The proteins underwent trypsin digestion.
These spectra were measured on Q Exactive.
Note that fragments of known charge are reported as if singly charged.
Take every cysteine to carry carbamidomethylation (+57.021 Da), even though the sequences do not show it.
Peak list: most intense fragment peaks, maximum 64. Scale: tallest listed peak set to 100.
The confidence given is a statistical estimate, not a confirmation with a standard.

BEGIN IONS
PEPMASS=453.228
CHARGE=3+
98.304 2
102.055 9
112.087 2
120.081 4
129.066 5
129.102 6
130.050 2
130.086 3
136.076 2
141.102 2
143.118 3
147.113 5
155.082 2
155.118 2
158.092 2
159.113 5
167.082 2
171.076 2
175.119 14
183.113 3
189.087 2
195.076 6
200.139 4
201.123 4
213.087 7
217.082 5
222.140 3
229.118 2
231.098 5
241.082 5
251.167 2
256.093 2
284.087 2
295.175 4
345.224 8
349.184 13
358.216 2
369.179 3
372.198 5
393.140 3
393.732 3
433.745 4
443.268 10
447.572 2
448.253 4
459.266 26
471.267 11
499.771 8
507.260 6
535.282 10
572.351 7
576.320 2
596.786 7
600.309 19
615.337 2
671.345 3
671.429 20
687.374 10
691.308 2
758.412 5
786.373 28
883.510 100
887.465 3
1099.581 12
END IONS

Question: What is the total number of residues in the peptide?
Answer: 11 amino acid residues.

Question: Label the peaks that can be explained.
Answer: 175.12 y1 +R; 671.43 y5; 393.73 y6^2 +D; 883.51 y7 +P; 499.77 y8^2 +D; 1099.58 y9 +T; 158.09 y1-NH3; 433.75 y7-NH3^2; 241.08 b2-H2O; 102.06 a1; 231.10 a2; 112.09 Imm-R-NH3

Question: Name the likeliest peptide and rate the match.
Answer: EETDPDNILRR [secure, 99%]

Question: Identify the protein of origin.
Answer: Heat shock protein 90-5, chloroplastic (HSP90-5, Q9SIF2), residues 239 to 249 (not unique: other genes encoding it, 2).

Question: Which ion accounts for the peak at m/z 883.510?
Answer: m/z 883.510 represents y7, namely the last 7 residues (PDNILRR), charge 1+.

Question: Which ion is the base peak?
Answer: mz=883.510; ion=y7; description=the last 7 residues (PDNILRR), charge 1+